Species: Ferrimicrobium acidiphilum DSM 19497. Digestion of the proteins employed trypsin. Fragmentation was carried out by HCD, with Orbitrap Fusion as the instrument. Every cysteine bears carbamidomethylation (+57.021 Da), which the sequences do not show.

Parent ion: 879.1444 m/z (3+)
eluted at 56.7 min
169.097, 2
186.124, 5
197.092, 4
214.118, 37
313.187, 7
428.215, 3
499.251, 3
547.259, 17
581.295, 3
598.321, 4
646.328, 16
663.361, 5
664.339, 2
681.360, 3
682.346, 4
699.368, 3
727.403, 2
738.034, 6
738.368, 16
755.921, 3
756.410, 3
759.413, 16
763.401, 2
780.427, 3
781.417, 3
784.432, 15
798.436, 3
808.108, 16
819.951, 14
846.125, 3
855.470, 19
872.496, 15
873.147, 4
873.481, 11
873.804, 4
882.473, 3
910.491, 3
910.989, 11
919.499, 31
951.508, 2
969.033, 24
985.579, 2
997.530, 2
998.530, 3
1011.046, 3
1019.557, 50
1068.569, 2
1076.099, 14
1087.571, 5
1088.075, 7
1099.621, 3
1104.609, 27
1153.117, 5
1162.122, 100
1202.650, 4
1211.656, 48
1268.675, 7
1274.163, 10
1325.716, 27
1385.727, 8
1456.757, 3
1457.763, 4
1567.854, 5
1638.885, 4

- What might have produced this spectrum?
  VNVN(+0.98)GLTVQAAGGKPENILLVGNNSR
Probability correct: 0.99
Alternatives: none found

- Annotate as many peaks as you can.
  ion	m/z
a2	186.124
b2-NH3	197.092
b2	214.118
b3	313.187
b4	428.215
y5	547.259
b6-NH3	581.295
b6	598.321
y6	646.328
y12 2+	663.361
b7-H2O	681.360
b7-NH3	682.346
b7	699.368
y13 2+	727.403
y14 2+	755.921
y7	759.413
b8-H2O	780.427
b8-NH3	781.417
y15 2+	784.432
b8	798.436
y24 3+	808.108
y16 2+	819.951
y25 3+	846.125
y17 2+	855.470
y8	872.496
parent-H2O 3+	873.147
parent-H2O 3+ iso1	873.481
b18 2+	882.473
y18-H2O 2+	910.491
y18-NH3 2+	910.989
y18 2+	919.499
y19 2+	969.033
y9	985.579
b10	997.530
b10 iso1	998.530
y20-NH3 2+	1011.046
y20 2+	1019.557
b11	1068.569
y21 2+	1076.099
y10	1099.621
y22 2+	1104.609
y23-H2O 2+	1153.117
y23 2+	1162.122
y24-H2O 2+	1202.650
y24 2+	1211.656
y25 2+	1268.675
y12	1325.716
y15	1567.854
y16	1638.885